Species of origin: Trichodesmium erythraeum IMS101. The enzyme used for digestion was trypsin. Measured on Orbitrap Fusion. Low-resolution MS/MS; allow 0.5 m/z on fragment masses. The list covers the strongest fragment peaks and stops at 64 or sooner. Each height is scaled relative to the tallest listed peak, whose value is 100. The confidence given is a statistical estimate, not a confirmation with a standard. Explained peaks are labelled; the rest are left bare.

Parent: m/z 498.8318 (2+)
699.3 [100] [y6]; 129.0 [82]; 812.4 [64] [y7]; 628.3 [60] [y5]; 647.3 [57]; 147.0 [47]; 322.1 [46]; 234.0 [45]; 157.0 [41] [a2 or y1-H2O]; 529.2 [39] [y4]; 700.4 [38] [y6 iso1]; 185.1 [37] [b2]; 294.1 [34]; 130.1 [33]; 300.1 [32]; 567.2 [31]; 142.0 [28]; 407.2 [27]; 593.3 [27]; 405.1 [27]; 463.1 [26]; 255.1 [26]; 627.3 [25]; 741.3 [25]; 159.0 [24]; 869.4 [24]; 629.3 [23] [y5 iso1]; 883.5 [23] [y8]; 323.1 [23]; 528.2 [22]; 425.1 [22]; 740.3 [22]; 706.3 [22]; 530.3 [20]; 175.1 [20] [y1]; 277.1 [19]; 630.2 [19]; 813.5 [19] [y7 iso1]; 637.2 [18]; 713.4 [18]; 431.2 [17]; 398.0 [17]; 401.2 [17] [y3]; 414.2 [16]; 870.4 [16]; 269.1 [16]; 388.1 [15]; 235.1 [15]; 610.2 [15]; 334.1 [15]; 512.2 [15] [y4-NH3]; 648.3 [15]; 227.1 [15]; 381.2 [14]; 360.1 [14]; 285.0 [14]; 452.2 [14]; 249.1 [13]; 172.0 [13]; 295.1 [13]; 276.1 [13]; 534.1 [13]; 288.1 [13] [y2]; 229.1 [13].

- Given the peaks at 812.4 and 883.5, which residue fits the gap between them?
  The gap comes to 71.1. The residue that fits is alanine (A), residue mass 71.0.

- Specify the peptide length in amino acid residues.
  Residue count: 9.

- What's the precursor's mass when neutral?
  995.649 Da, found by subtracting 1.00728 from the m/z and multiplying the difference by 2.

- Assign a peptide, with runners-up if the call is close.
  1. LALAVQLIR	high

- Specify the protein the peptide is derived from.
  ABC transporter related (Tery_3746, Q10Y75), residues 137 to 145.

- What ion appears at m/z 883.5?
  m/z 883.5: y8, the last 8 residues (ALAVQLIR), charge 1+.

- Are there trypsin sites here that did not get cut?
  None were missed.

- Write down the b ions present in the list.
  b2.